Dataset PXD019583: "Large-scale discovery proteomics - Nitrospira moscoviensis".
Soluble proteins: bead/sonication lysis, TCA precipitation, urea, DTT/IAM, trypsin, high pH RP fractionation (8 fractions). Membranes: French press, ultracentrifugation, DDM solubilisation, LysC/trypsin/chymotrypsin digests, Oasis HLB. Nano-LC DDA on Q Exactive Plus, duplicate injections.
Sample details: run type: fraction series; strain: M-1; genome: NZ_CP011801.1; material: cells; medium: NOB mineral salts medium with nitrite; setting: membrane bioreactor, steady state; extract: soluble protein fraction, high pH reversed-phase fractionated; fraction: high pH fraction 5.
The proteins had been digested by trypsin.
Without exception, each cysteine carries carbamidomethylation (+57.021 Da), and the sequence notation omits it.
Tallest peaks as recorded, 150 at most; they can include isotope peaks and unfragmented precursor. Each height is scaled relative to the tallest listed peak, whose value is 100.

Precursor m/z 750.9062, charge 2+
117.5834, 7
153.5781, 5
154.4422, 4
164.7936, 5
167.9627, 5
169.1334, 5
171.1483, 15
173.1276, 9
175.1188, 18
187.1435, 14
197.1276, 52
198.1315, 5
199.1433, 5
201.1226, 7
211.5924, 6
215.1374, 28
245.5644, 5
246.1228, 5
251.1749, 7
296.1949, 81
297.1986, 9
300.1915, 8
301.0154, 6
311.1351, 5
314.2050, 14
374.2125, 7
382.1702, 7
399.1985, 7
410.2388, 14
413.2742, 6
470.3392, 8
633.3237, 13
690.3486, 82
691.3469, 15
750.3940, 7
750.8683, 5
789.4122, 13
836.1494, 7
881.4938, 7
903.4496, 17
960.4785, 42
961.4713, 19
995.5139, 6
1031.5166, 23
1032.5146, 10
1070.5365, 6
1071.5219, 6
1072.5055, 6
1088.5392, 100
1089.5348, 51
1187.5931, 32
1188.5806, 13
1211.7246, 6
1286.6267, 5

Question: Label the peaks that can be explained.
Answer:
175.1188	y1+
374.2125	y3+
633.3237	y6+
690.3486	y7+
789.4122	y8+
903.4496	y9+
960.4785	y10+
1031.5166	y11+
1088.5392	y12+
1187.5931	y13+
215.1374	b2+
314.2050	b3+
413.2742	b4+
1070.5365	y12-H2O+
1071.5219	y12-NH3+
197.1276	b2-H2O+
296.1949	b3-H2O+
187.1435	a2+
171.1483	int. VV-CO
173.1276	int. TV-CO
199.1433	int. VV
201.1226	int. TV
300.1915	int. TVV
198.1315	b2-H2O+ M+1
297.1986	b3-H2O+ M+1
691.3469	y7+ M+1
1032.5146	y11+ M+1
1089.5348	y12+ M+1

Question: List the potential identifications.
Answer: ITVVGAGNVGGTTAQR (0.99)

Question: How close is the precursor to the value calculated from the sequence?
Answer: By calculation the m/z is 750.9101, which means an error of -5.2 ppm.